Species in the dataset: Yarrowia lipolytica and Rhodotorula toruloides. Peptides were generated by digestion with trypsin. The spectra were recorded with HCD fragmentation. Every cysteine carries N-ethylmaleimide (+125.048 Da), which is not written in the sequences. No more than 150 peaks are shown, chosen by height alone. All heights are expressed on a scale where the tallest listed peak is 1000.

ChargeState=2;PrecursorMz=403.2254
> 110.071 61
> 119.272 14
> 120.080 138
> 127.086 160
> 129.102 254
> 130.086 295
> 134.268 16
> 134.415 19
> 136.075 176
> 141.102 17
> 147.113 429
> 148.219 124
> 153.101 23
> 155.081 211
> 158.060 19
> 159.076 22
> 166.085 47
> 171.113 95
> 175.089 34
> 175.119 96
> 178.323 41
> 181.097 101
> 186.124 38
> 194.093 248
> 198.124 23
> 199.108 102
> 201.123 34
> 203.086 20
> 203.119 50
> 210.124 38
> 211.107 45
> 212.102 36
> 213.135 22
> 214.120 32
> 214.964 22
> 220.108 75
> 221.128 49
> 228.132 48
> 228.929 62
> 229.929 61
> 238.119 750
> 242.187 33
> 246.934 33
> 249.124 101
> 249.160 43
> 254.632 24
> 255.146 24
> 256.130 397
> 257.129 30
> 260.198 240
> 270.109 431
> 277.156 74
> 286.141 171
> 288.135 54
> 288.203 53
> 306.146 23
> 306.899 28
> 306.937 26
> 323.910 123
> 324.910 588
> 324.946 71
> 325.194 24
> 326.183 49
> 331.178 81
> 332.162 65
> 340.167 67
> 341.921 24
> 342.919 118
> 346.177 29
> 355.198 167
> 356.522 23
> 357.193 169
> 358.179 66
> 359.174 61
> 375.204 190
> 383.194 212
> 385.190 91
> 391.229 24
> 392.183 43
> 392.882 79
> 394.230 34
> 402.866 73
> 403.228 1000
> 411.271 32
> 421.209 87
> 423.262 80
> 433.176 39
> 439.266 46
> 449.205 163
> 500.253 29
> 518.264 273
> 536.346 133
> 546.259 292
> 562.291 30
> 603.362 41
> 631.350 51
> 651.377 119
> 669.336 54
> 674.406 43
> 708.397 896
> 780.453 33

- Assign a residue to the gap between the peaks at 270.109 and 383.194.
  The spacing comes out at 113.085. That corresponds to leucine or isoleucine (L/I), residue mass 113.084.

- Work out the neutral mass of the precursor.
  It is 804.436 Da, since (m/z − 1.00728) × 2 gives that value.

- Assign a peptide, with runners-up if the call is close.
  PGDLYIK 99%

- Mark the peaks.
  parent++ 403.228, y6+ 708.397, b3+ 270.109, y1+ 147.113, y1-NH3+ 130.086, b5+ 546.259, a5+ 518.264, y1-H2O+ 129.102, y2+ 260.198, b4+ 383.194, b2+ 155.081, immonium Y 136.075, internal GDL 286.141, a4+ 355.198, internal GDLY 449.205, a2+ 127.086, y4+ 536.346, y5+ 651.377, y3+ 423.262, internal DLY 392.183, y2-H2O+ 242.187

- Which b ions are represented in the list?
  b2, b3, b4 and b5.

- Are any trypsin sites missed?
  None present.